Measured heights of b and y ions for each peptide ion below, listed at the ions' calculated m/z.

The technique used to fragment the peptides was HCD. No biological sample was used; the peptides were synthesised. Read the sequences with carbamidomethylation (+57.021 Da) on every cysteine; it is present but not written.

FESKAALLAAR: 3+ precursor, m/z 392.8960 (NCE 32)
175.119	42	y1
215.642	3	y4²⁺
246.156	22	y2
277.118	16	b2
317.193	100	y3
317.663	1	b6²⁺
364.150	2	b3
407.269	5	y8²⁺
430.277	83	y4
450.785	3	y9²⁺
466.266	1	b9²⁺
492.245	2	b4
543.361	28	y5
563.282	6	b5
614.398	37	y6
634.320	14	b6
685.436	61	y7
747.404	8	b7
813.531	3	y8
900.562	1	y9

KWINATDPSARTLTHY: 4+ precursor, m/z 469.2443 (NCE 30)
158.094	1	b2²⁺
182.081	71	y1
271.658	3	b4²⁺
315.182	2	b2
319.140	9	y2
349.186	23	y9³⁺
387.528	2	y10³⁺
420.188	2	y3
428.266	10	b3
474.749	10	y8²⁺
523.275	100	y9²⁺
542.309	10	b4
580.788	28	y10²⁺
613.346	15	b5
631.312	10	y11²⁺
666.831	2	y12²⁺
714.393	2	b6
829.420	3	b7

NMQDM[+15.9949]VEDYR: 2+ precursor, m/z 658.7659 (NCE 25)
175.119	14	y1
246.091	50	b2
338.182	72	y2
374.149	29	b3
453.209	27	y3
472.195	3	y7²⁺
489.176	10	b4
536.224	40	y8²⁺
582.252	49	y4
601.744	36	y9²⁺
636.212	7	b5
681.320	29	y5
735.280	5	b6
828.356	24	y6
943.383	97	y7
979.350	9	b8
1071.441	100	y8
1202.482	3	y9

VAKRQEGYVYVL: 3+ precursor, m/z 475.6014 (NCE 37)
132.102	100	y1
171.113	14	b2
231.170	16	y2
356.709	2	b6²⁺
385.219	6	b7²⁺
455.309	4	b4
466.751	57	b8²⁺
516.285	29	b9²⁺
583.367	5	b5
597.817	4	b10²⁺
712.410	14	b6
769.432	15	b7
932.495	70	b8
1031.563	44	b9
1194.627	14	b10

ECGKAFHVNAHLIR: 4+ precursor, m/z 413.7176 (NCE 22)
175.119	7	y1
201.147	9	y3²⁺
269.677	8	y4²⁺
288.203	23	y2
290.081	6	b2
305.195	3	y5²⁺
320.523	23	y8³⁺
362.217	12	y6²⁺
369.545	4	y9³⁺
393.224	18	y10³⁺
401.287	50	y3
411.751	53	y7²⁺
415.684	1	b7²⁺
417.861	5	b11³⁺
435.923	6	y11³⁺
454.930	100	y12³⁺
480.280	31	y8²⁺
493.250	2	b13³⁺
508.273	31	y13³⁺
522.240	1	b9²⁺
538.346	5	y4
553.815	5	y9²⁺
557.759	3	b10²⁺
589.333	15	y10²⁺
609.383	3	y5
626.288	2	b11²⁺
653.381	1	y11²⁺
723.426	5	y6
822.494	1	y7

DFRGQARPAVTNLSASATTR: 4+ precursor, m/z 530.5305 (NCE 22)
268.145	4	y5²⁺
303.664	7	y6²⁺
347.180	6	y7²⁺
377.214	16	y3
448.251	14	y4
476.257	9	b13³⁺
500.260	5	b9²⁺
505.267	24	b14³⁺
535.283	49	y5
549.794	12	b10²⁺
600.318	10	b11²⁺
606.321	39	y6
657.339	100	b12²⁺
693.353	33	y7
713.881	37	b13²⁺
757.397	17	b14²⁺
792.916	11	b15²⁺

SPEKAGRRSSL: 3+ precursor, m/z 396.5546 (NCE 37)
132.102	21	y1
185.092	9	b2
373.717	13	y7²⁺
437.764	53	y8²⁺
485.265	8	b9²⁺
502.286	100	y9²⁺
550.812	40	y10²⁺

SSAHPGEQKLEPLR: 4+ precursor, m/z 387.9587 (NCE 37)
175.071	6	b2
175.119	51	y1
193.132	3	y3²⁺
288.203	7	y2
378.242	2	y6²⁺
383.167	2	b4
385.256	100	y3
442.272	1	y7²⁺
506.793	1	y8²⁺
514.298	42	y4
535.304	6	y9²⁺
583.830	12	y10²⁺
627.382	61	y5
666.284	1	b7
755.477	22	y6
883.536	7	y7
1012.579	3	y8
1069.600	10	y9
1166.653	1	y10

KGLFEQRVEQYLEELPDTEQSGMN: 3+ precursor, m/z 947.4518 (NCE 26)
133.061	12	y1
264.101	3	y2
321.123	4	y3
408.155	6	y4
608.328	7	b10²⁺
689.859	15	b11²⁺
746.401	16	b12²⁺
810.923	27	b13²⁺
875.444	76	b14²⁺
931.986	100	b15²⁺
978.383	21	y9
1038.026	12	b17²⁺
1088.550	17	b18²⁺
1153.071	24	b19²⁺
1217.100	12	b20²⁺
1289.127	8	b22²⁺